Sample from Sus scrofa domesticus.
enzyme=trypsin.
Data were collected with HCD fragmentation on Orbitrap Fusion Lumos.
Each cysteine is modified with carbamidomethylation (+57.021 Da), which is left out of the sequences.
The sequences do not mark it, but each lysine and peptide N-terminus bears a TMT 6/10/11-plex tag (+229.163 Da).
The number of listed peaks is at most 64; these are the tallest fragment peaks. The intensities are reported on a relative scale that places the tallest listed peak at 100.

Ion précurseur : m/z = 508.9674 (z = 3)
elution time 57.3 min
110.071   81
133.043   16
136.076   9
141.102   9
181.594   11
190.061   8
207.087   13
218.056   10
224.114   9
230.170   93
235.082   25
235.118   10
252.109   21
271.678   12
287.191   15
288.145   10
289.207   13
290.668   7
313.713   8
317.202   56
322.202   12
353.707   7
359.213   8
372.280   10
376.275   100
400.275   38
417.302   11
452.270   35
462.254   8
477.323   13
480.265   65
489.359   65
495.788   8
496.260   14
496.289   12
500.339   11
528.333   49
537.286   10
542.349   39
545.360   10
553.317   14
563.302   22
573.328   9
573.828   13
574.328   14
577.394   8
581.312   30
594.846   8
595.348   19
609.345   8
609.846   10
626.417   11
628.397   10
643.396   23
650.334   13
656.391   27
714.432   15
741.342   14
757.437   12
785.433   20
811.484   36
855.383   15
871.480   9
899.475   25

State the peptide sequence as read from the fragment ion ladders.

The precursor's neutral mass is 1523.880 Da, given m/z 508.9674 and charge 3+.

Reading from the C-terminal end, the y series starts at water plus a proton (19.018):
y1 376.275: +357.257 = K(+229.16)
y2 489.359: +113.084 = L/I
y3 626.417: +137.058 = H
MH+ exceeds the last y ion by 898.47, corresponding to an unresolved gap

b-ion ladder, read starting at the N-terminus, from a single proton (1.007):
b1 287.191: +286.184 = G with the terminal +229.16
b2 400.275: +113.084 = L/I
b3 528.333: +128.058 = Q
b4 656.391: +128.058 = Q
b5 785.433: +129.042 = E
b6 899.475: +114.042 = N
Delta (MH+ - H2O - last b): 607.40 = an unresolved gap

The peptide assignment is GLQQENHLK, for which the calculated mass is 1523.883 Da. The masses do not tell L from I, so that choice is not read from the ladders.

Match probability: 0.99
Ion assignments: {"imm(H)": 110.071, "tag ion": 230.170, "b1": 287.191, "y3++": 313.713, "a2": 372.280, "y1": 376.275, "b2": 400.275, "y2": 489.359, "a3": 500.339, "b3": 528.333, "y3": 626.417, "a4": 628.397, "b4": 656.391, "a5": 757.437, "b5": 785.433, "a6": 871.480, "b6": 899.475}